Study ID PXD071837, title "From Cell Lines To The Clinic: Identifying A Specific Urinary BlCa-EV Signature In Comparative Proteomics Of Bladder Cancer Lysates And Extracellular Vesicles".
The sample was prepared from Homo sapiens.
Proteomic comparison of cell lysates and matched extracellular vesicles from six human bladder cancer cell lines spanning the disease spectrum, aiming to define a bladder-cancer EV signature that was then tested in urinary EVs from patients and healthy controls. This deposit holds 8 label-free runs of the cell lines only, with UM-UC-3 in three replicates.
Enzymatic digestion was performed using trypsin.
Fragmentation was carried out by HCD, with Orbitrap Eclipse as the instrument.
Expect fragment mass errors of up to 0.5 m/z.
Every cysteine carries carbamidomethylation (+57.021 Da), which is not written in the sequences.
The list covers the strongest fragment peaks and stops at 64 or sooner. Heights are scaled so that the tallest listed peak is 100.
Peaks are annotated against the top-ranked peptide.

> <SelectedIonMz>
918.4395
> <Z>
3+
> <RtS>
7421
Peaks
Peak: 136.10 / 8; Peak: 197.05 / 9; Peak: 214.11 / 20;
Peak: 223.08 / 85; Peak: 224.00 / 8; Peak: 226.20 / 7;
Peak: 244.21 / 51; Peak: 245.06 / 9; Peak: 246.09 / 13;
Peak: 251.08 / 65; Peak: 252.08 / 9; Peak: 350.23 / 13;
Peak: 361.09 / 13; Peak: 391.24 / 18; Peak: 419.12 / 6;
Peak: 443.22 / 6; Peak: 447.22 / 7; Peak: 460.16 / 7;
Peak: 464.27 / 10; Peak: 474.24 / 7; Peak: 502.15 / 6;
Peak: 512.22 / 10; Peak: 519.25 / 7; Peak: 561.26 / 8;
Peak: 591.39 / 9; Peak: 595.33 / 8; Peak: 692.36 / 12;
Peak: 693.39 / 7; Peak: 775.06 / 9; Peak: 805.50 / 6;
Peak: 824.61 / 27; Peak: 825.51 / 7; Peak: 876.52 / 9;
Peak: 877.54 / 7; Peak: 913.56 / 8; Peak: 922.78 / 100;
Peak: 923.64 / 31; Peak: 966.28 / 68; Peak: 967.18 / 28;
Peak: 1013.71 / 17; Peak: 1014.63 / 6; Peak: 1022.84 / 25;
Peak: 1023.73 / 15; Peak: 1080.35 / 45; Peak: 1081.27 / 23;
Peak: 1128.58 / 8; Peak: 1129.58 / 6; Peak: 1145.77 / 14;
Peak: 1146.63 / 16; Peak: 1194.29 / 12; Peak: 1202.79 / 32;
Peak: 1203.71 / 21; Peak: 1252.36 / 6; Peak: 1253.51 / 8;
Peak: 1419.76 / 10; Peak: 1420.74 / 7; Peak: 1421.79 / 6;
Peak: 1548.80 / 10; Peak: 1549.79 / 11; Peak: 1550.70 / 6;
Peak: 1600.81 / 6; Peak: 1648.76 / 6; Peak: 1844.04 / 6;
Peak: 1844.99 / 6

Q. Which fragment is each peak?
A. {"244.21": "y2 +PK", "391.24": "y3 +F", "591.39": "y5 +SL", "692.36": "y6 +T", "805.50": "y7 +L", "876.52": "y8 +A", "1128.58": "y10 +DH", "1419.76": "y12 +CM", "474.24": "y12³⁺", "1548.80": "y13 +E", "775.06": "y13²⁺", "824.61": "y14²⁺ +V", "1844.04": "y16 +PV", "922.78": "y16²⁺", "966.28": "y17²⁺ +S", "1022.84": "y18²⁺ +L", "1080.35": "y19²⁺ +D", "1145.77": "y20²⁺ +M", "1202.79": "y21²⁺ +N", "1252.36": "y22²⁺ +V", "251.08": "b2 +SY", "350.23": "b3 +V", "464.27": "b4 +N", "595.33": "b5 +M", "226.20": "y2-H2O", "913.56": "y16-H2O²⁺", "447.22": "b4-NH3", "223.08": "a2", "1013.71": "y9 or y18-H2O²⁺", "136.10": "imm. Y", "1129.58": "y10 13C", "1420.74": "y12 13C", "1549.79": "y13 13C", "1844.99": "y16 13C"}

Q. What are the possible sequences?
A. SYVNMDLSPVVECMDHALTSLFPK
Assignment confidence: high, 99%
Runners-up: none close

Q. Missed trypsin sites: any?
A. Zero.